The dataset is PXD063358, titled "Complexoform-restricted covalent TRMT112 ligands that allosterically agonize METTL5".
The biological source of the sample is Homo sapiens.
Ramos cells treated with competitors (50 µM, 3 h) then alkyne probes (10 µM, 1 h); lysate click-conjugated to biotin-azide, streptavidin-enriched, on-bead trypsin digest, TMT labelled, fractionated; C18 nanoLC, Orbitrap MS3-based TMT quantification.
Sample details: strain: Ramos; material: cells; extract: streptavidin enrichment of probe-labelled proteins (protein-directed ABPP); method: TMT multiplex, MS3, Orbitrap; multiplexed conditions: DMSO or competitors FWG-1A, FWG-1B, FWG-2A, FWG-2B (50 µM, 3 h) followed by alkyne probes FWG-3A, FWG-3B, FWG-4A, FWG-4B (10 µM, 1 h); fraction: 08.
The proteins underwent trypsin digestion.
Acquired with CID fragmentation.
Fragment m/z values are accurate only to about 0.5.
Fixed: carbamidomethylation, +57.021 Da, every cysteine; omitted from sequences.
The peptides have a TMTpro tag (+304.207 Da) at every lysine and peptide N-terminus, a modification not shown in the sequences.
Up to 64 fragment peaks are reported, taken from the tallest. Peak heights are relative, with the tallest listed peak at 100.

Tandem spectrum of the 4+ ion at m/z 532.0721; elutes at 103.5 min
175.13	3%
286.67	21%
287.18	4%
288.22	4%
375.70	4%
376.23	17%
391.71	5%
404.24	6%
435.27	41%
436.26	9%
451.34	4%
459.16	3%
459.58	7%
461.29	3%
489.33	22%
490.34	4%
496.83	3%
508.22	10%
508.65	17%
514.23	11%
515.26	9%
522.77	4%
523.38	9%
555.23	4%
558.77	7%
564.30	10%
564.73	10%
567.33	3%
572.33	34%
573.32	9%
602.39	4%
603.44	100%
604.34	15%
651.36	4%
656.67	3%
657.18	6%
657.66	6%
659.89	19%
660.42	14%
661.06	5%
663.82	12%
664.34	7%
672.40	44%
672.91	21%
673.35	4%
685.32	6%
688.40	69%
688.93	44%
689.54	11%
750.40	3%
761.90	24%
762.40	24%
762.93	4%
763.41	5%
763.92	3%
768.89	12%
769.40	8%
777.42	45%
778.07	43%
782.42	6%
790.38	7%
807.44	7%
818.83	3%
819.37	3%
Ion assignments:
* 175.13 = y1 +R
* 435.27 = y3 +FL
* 572.33 = y4 +H
* 286.67 = y4(2+)
* 685.32 = y5 +L
* 782.42 = y6 +P
* 391.71 = y6(2+)
* 496.83 = y8(2+) +PL
* 659.89 = y11(2+) +LGR
* 688.40 = y12(2+) +G
* 761.90 = y13(2+) +F
* 508.65 = y13(3+)
* 376.23 = b1 +A
* 489.33 = b2 +L
* 750.40 = b4 +NF
* 807.44 = b5 +G
* 567.33 = b8(2+) +LGR
* 672.40 = b10(2+) +PL
* 777.42 = b12(2+) +PL
* 603.44 = y10(2+) or b3
* 436.26 = y3 isotope
* 490.34 = b2 isotope
* 573.32 = y4 isotope
Sequence: ALNFGLGRPLPLHFLR
ID confidence: almost certain, 99%
Close rivals: nothing close
Modified residues: only the fixed ones | Monoisotopic mass: 2124.2645 Da | Mass error: -2.4 ppm | Share of listed intensity explained: 57% | Source protein: G2/mitotic-specific cyclin-B1 (CCNB1, P14635) | Precursor neutral mass: 2124.259 Da